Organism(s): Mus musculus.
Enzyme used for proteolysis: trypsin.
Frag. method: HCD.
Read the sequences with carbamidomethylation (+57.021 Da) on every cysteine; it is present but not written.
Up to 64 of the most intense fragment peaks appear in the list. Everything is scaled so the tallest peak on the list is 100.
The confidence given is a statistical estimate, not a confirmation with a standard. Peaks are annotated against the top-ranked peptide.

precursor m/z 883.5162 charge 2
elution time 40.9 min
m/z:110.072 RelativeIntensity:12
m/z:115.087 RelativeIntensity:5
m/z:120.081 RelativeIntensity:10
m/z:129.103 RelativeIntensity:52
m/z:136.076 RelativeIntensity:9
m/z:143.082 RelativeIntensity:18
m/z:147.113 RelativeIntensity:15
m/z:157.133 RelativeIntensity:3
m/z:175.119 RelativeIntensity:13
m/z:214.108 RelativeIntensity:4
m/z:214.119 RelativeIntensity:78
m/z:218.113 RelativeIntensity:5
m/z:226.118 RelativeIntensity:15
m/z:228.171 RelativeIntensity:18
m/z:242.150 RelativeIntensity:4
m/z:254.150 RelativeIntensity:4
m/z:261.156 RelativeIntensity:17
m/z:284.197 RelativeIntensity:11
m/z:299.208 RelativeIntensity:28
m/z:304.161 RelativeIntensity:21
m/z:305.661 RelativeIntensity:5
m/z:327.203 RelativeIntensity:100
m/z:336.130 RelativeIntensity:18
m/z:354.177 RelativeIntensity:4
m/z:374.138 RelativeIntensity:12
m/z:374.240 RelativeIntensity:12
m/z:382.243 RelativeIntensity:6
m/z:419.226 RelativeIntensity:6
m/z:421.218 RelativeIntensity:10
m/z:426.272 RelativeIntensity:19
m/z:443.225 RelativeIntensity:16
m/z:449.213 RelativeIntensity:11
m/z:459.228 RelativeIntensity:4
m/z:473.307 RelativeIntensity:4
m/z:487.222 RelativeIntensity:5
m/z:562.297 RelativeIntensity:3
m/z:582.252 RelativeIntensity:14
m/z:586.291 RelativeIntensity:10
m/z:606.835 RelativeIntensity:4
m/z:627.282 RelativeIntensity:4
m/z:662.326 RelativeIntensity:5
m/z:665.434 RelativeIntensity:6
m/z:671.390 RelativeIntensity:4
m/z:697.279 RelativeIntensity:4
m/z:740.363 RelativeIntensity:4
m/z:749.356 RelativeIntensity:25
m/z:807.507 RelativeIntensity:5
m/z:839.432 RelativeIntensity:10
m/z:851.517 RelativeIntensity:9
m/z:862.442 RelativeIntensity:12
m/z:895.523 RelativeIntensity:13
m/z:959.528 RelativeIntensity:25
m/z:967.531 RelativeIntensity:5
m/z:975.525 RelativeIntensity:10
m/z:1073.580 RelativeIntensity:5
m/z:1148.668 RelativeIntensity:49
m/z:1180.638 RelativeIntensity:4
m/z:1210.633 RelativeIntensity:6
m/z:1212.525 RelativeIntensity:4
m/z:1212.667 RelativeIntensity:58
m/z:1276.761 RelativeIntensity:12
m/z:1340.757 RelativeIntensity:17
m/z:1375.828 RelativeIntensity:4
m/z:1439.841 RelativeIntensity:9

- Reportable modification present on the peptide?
  Yes. On the peptide: carbamylation on the N-terminus and oxidation on M10.

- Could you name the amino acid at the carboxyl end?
  Lysine (K)

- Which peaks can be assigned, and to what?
  147.11 y1 +K, 261.16 y2 +N, 374.24 y3 +L, 473.31 y4 +V, 959.53 y8, 1212.67 y11 +PGV, 606.84 y11^2+, 1340.76 y12 +K, 1439.84 y13 +V, 143.08 b1 +[Carbamyl]-V, 214.12 b2 +A, 327.20 b3 +I, 426.27 b4 +V, 807.51 b8, 1180.64 b11 +PM[Oxidation]E, 129.10 y1-H2O, 895.52 y8-CH4SO, 1148.67 y11-CH4SO, 1276.76 y12-CH4SO, 1375.83 y13-CH4SO, 115.09 a1, 299.21 a3, 851.52 precursor-CH4SO^2+, 228.17 internal VK, 254.15 internal PGV, 284.20 internal AIV, 374.14 internal PM[Oxidation]E, 382.24 internal VKPG, 487.22 internal PM[Oxidation]EI, 586.29 internal PM[Oxidation]EIV, 627.28 internal PGVPM[Oxidation]E

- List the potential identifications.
  [Carbamyl]-VAIVKPGVPM[Oxidation]EIVLNK (confidence 0.90)

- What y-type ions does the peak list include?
  y1, y2, y3, y4, y8, y11, y12 and y13.

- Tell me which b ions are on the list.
  b1, b2, b3, b4, b8 and b11.

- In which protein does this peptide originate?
  Hypoxia up-regulated protein 1 (Hyou1, Q9JKR6), residues 47 to 62.

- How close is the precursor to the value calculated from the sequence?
  We calculate m/z 883.5159, so the error is +0.4 ppm.